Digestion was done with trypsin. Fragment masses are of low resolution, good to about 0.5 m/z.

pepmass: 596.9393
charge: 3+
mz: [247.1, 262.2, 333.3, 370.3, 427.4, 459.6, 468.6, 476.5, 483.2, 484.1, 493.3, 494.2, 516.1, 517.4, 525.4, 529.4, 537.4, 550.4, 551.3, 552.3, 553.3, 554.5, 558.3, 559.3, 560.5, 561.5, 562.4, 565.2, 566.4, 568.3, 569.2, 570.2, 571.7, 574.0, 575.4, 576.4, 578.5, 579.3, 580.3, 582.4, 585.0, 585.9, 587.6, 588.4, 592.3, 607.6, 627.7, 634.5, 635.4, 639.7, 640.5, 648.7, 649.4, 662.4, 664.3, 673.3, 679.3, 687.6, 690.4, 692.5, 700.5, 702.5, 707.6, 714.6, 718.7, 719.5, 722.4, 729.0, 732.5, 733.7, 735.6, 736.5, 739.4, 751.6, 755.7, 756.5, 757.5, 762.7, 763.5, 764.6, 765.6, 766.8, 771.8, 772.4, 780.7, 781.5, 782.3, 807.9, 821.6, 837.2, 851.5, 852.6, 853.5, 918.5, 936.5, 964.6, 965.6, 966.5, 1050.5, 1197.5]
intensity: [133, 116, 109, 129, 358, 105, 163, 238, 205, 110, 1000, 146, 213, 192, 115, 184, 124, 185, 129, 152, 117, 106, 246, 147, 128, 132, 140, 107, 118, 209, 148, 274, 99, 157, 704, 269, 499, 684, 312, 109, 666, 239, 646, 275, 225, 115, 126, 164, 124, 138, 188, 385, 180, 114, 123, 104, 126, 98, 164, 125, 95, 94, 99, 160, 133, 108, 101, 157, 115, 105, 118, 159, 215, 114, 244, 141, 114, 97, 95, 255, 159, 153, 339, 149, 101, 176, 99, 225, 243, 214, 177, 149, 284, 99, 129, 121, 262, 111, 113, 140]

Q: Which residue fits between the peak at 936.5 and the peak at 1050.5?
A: The gap equals 114.0 and corresponds to asparagine (N), which has a residue mass of 114.0.

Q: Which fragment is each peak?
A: y2 at 262.2 | y3 at 333.3 | y4 at 493.3 | y5 at 592.3 | y6 at 739.4 | y7 at 853.5 | y7^2+ at 427.4 | y9^2+ at 550.4 | y11^2+ at 664.3 | y13^2+ at 771.8 | b2 at 247.1 | b5 at 575.4 | b6 at 690.4 | b8 at 936.5 | b9 at 1050.5 | b10 at 1197.5 | b11^2+ at 648.7 | b12^2+ at 729.0 | b13^2+ at 764.6 | b14^2+ at 807.9 | y6-NH3 at 722.4 | b6-NH3 at 673.3 | y4 M+1 at 494.2 | b5 M+1 at 576.4

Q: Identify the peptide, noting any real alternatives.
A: DMTNIDFVNFVC[+57.0215]ASR (almost certain, 99%)

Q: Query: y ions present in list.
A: y2, y3, y4, y5, y6, y7, y9, y11 and y13.

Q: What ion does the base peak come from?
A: Assignment for m/z 493.3: y4, i.e. the last 4 residues (CASR), charge 1+.

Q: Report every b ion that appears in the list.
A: b2, b5, b6, b8, b9, b10, b11, b12, b13 and b14.